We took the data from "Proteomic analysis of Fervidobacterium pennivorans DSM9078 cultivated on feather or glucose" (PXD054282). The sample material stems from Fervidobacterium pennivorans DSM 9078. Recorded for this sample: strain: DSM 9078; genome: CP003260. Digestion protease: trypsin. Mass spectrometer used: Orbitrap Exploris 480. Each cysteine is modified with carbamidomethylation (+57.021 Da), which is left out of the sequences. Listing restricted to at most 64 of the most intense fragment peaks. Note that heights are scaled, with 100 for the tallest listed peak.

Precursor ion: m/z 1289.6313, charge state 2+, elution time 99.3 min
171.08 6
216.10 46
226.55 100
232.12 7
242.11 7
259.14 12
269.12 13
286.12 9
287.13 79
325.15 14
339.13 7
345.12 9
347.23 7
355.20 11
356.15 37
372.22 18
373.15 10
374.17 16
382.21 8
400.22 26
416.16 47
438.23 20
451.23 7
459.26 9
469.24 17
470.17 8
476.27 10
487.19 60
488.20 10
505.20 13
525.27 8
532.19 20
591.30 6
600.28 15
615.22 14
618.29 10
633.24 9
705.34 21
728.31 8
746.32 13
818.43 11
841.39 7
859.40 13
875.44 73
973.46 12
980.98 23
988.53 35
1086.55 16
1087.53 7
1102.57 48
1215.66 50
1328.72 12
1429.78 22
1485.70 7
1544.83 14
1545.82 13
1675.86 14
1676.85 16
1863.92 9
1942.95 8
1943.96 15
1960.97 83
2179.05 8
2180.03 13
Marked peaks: y3 at 347.23, y4 at 476.27, y5 at 591.30, y6 at 705.34, y7 at 818.43, y8 at 875.44, y9 at 988.53, y10 at 1102.57, y11 at 1215.66, y12 at 1328.72, y13 at 1429.78, y14 at 1544.83, y15 at 1675.86, y17 at 1863.92, y18 at 1960.97, y18(2+) at 980.98, y20 at 2179.05, b3 at 216.10, b4 at 287.13, b5 at 400.22, b7 at 618.29, y18-H2O at 1942.95, y18-NH3 at 1943.96, b4-H2O at 269.12, b5-H2O at 382.21, b6-H2O at 469.24, b7-H2O at 600.28, a4 at 259.14, a5 at 372.22, internal MPG at 286.12, internal SMPG at 373.15, internal PGMMD at 532.19, internal PGMMDT at 633.24, y15 isotope at 1676.85
Peptide: SGAAISMPGMMDTILNLGLNDETVK
Posterior probability: 99%
Runners-up: n/a
Mods: none
Formula: C108H184N28O38S3
Calculated monoisotopic mass: 2577.2488 Da
Share of listed intensity explained: 60%
Taxon: Fervidobacterium pennivorans
Order taken from the database: S1-A3, S6-M7, G9-M10, T23-K25